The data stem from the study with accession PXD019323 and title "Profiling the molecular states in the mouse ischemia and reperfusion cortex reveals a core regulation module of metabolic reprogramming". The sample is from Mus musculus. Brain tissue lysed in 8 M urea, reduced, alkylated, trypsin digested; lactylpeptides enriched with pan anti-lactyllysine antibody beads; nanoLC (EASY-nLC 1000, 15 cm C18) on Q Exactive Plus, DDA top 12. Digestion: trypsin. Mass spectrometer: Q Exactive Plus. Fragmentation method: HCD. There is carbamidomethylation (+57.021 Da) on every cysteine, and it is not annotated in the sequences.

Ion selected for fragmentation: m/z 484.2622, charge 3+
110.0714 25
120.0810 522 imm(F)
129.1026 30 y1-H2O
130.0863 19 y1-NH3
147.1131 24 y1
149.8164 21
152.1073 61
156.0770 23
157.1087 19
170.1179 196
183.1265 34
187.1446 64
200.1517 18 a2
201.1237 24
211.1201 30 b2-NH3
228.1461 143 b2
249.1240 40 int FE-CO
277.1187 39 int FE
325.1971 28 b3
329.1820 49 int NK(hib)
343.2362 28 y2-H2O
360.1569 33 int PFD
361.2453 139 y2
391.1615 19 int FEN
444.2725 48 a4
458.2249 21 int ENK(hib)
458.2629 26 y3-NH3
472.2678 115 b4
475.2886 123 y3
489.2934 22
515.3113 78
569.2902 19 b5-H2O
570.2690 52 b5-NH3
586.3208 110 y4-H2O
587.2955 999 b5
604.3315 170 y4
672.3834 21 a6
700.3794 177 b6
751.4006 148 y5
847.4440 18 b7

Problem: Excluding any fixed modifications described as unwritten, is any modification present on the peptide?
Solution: Yes, specifically hydroxyisobutyrylation on K10.

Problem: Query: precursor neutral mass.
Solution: Using (m/z − 1.00728) × 3, the mass is 1449.765 Da.

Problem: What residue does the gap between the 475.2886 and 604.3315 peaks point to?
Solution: Gap of 129.0429 observed, consistent with residue mass 129.0426 for glutamate (E).

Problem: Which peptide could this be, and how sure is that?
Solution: RAPFDLFENK(hib)K (probable)